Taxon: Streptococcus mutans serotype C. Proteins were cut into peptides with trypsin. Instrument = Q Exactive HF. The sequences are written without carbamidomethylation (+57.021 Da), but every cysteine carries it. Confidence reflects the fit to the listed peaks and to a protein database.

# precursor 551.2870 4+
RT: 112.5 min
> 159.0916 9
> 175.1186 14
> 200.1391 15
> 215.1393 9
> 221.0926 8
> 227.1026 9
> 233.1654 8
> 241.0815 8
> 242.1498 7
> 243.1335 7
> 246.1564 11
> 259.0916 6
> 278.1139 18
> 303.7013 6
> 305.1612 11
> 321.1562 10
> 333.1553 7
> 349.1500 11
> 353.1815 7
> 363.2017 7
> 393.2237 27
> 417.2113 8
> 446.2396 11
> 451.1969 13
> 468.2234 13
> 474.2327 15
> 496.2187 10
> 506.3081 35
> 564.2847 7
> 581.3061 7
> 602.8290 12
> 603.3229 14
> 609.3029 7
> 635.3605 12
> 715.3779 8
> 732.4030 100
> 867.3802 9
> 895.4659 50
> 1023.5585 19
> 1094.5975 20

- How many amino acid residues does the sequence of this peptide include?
  19 residues long.

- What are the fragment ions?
  175.1186 y1 +R
246.1564 y2 +A
393.2237 y3 +F
506.3081 y4 +L
732.4030 y6 +PE
895.4659 y7 +Y
1023.5585 y8 +K
1094.5975 y9 +A
221.0926 b2 +YG
278.1139 b3 +G
349.1500 b4 +A
496.2187 b5 +F
609.3029 b6 +L
867.3802 b8 +EE
715.3779 y6-NH3
602.8290 y10-H2O++
603.3229 y10-NH3++
321.1562 a4
468.2234 a5
581.3061 a6
200.1391 internal-AK
215.1393 internal-LE-CO
227.1026 internal-PE
241.0815 internal-EE-H2O
242.1498 internal-LQ
243.1335 internal-LE
259.0916 internal-EE
333.1553 internal-GGAF
363.2017 internal-AKY

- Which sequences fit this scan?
  YGGAFLEELQAKYPELFAR
Probability: 0.99

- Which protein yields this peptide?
  Glucosyltransferase-I (gtfB, P08987), residues 981 to 999 (not unique: other genes encoding it, 1).

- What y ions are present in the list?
  y1, y2, y3, y4, y6, y7, y8 and y9.

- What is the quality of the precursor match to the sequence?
  The computed m/z is 551.2862; the error is therefore +1.4 ppm.

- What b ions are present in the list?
  b2, b3, b4, b5, b6 and b8.